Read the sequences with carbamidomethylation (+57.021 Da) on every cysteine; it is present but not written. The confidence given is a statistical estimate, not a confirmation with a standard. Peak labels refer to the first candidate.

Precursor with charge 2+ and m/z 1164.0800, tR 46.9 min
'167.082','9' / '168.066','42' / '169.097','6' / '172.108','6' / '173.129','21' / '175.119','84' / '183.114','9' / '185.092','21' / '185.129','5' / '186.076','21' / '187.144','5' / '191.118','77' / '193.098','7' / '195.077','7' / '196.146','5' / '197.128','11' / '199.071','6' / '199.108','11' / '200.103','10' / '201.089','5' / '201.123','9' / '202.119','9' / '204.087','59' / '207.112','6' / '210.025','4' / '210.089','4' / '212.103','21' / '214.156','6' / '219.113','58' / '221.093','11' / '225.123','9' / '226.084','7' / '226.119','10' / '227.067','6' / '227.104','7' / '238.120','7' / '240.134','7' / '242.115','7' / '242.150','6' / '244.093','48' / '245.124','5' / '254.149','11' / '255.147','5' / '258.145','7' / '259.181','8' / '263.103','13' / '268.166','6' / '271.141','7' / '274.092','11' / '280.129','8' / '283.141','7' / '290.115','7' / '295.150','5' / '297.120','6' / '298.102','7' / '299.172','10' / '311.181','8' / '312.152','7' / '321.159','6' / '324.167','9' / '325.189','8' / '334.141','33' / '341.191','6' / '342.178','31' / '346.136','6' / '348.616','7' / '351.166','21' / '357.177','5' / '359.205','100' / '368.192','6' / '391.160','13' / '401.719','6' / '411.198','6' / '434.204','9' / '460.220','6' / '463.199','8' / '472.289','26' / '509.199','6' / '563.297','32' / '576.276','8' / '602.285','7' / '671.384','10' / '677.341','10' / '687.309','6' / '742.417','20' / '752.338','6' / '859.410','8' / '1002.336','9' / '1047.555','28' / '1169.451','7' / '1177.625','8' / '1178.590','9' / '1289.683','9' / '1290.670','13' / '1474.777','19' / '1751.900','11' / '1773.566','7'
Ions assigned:
* 175.119 = y1
* 359.205 = y3
* 472.289 = y4
* 671.384 = y6
* 742.417 = y7
* 1047.555 = y10
* 1289.683 = y12
* 1474.777 = y14
* 219.113 = b2
* 334.141 = b3
* 245.124 = y2-NH3
* 341.191 = y3-H2O
* 342.178 = y3-NH3
* 191.118 = a2
* 271.141 = internal AQA
* 299.172 = internal QIG
* 357.177 = internal DQI
* 391.160 = internal FDQ
* 434.204 = internal AYAQ
Sequence: AFDQIGGYGQLEAAYAQAIPSR isolated at M+1, high
Calculated monoisotopic mass: 2325.1390 Da; Intensity explained: 41%; Bonds covered: 10 of 21; Neutral mass: 2326.145 Da (M+1 peak); Order taken from the database: A1-F2, Q4-Y8, G9-Q10, L11-E12, A13-Y15, Q17-A18, P20-S21

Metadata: The sample analysed here came from Homo sapiens. Conditions of this sample: material: urinary exosomes. The peptides result from digestion with trypsin. Acquired with HCD fragmentation.